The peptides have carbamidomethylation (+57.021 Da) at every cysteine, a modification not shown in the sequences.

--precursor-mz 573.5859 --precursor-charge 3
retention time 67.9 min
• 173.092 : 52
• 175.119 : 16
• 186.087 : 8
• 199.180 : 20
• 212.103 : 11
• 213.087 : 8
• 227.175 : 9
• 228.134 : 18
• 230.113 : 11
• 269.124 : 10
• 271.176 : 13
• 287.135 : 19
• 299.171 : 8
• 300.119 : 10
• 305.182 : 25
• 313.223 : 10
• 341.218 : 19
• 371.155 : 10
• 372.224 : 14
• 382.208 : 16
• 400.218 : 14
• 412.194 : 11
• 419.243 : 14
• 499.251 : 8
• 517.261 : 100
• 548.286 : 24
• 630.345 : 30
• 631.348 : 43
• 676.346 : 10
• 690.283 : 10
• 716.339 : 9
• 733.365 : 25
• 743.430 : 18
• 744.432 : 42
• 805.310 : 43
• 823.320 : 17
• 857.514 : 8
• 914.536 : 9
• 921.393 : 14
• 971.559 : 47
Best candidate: ESGRYDDYGQEMLR
Certainty: 90%
Runners-up: none
Molecular formula: C71H107N21O27S | Monoisotopic mass: 1717.7366 Da | Mass error: -0.4 ppm | Bond coverage: 6 of 13 | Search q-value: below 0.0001 | From protein: Proline--tRNA ligase (proS, Q5LUD3) | Position in protein: 82-95 | Residues whose order the peaks leave open: E1-D7, M12-L13
Labelled peaks:
ion	m/z
y1	175.119
y2-NH3	271.176
b4-H2O	412.194
y3	419.243
y4	548.286
y5	676.346
b6-H2O	690.283
y6-NH3	716.339
y6	733.365
b7-H2O	805.310
b7	823.320

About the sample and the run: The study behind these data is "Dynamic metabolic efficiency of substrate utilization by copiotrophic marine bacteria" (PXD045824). Species in the dataset: Alteromonas macleodii and Ruegeria pomeroyi DSS-3. Digested with trypsin. Instrument used: Orbitrap Fusion.